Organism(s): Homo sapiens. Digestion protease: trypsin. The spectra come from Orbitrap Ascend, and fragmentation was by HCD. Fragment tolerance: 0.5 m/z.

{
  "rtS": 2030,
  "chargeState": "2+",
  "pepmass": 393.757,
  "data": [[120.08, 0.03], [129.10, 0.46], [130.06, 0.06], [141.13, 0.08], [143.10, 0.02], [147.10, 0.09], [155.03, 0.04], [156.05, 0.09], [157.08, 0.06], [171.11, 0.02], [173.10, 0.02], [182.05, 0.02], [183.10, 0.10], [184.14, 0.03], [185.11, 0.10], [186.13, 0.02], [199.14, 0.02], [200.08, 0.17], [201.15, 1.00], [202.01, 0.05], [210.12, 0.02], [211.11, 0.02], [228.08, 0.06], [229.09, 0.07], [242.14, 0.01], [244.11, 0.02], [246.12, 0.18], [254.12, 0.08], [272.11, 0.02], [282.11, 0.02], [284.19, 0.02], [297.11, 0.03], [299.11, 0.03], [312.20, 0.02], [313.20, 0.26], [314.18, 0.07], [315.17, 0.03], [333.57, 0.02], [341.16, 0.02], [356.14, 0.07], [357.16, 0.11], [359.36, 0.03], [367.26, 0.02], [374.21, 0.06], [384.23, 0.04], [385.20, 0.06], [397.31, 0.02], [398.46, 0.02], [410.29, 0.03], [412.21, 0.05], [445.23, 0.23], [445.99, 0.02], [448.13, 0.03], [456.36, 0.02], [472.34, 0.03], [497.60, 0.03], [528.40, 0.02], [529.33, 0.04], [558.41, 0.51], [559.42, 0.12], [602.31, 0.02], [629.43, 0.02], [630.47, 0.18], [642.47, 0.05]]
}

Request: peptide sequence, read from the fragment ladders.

A precursor at m/z 393.757 with charge 2+ means a neutral mass of 785.499 Da.

y series (read from the C-terminus; start 19.018, water plus a proton):
y1 147.10: +128.08 = K/Q
y2 246.12: +99.02 = V
y3 359.36: +113.24 = L/I
y4 472.34: +112.98 = L/I
y6 630.47: +158.13 = tentatively A + S, or G + T, order unknown
Intact peptide (MH+) less the final y ion: 156.04 = V with the terminal +57.02

We read the b series from the N-terminus, starting from a proton (1.007):
b1 157.08: +156.07 = V with the terminal +57.02
b2 228.08: +71.00 = A
b3 315.17: +87.09 = S

The peptide assignment is (+57.02)-VASLLVK, for which the calculated mass is 785.501 Da. The ladders do not distinguish L from I or K from Q.

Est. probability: 0.85
Labelled peaks: 129.10 a1, 147.10 y1, 157.08 b1, 200.08 a2, 210.12 b2-H2O, 228.08 b2, 246.12 y2, 297.11 b3-H2O, 315.17 b3, 359.36 y3, 410.29 b4-H2O, 472.34 y4, 630.47 y6